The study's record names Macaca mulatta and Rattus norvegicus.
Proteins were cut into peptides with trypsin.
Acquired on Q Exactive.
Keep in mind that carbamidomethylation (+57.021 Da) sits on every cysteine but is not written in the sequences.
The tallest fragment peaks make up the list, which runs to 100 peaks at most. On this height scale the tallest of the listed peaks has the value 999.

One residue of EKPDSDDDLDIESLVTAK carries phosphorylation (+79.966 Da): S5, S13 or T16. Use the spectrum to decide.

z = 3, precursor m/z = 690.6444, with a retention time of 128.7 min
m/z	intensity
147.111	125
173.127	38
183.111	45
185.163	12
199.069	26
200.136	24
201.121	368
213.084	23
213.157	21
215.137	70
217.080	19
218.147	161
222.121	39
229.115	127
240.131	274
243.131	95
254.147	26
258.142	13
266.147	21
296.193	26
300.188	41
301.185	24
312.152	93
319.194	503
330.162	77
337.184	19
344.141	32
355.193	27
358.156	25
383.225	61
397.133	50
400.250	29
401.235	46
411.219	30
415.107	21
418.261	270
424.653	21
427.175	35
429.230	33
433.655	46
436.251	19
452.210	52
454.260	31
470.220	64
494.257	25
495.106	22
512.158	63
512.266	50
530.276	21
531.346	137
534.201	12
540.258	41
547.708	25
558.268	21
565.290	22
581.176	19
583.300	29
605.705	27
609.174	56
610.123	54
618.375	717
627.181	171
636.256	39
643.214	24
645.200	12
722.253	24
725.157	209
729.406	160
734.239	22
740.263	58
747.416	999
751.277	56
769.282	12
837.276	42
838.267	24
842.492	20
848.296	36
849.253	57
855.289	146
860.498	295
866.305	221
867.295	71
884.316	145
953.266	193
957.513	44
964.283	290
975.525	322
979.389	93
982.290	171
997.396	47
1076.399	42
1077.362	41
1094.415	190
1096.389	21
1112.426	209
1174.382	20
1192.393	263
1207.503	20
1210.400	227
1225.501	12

The observation of y6 at 618.375, y7 at 747.416 and y9 at 975.525 is consistent with S5 and inconsistent with S13. Ion(s) y3 at 319.194, y6 at 618.375 and y7 at 747.416: match for S5, no match for T16. S5 carries the modification: EKPDS[+79.9663]DDDLDIESLVTAK.

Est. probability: 0.99
Peaks accounted for: [(147.11, "y1"), (185.16, "int. LV-CO"), (199.07, "int. ES-H2O"), (200.14, "y2-H2O"), (201.12, "y2-NH3"), (213.08, "int. PD"), (213.16, "int. LV"), (215.14, "int. IE-CO"), (217.08, "int. ES"), (218.15, "y2"), (229.12, "int. DL"), (240.13, "b2-H2O"), (243.13, "int. IE"), (258.14, "b2"), (300.19, "int. SLV"), (301.19, "y3-H2O"), (312.15, "int. IES-H2O"), (319.19, "y3"), (330.16, "int. IES"), (337.18, "b3-H2O"), (344.14, "int. DDL"), (355.19, "b3"), (358.16, "int. DIE"), (400.25, "y4-H2O"), (401.24, "y4-NH3"), (418.26, "y4"), (429.23, "int. ESLV"), (452.21, "b4-H2O"), (470.22, "b4"), (495.11, "int. PDS[+79.9663]D"), (531.35, "y5"), (605.71, "b10(2+)"), (618.38, "y6"), (725.16, "int. PDS[+79.9663]DDD"), (729.41, "y7-H2O"), (747.42, "y7"), (842.49, "y8-H2O"), (849.25, "b7-H2O"), (860.50, "y8"), (884.32, "b8-H3PO4"), (957.51, "y9-H2O"), (964.28, "b8-H2O"), (975.53, "y9"), (982.29, "b8"), (997.40, "b9-H3PO4"), (1077.36, "b9-H2O"), (1112.43, "b10-H3PO4"), (1192.39, "b10-H2O"), (1210.40, "b10"), (1225.50, "b11-H3PO4")]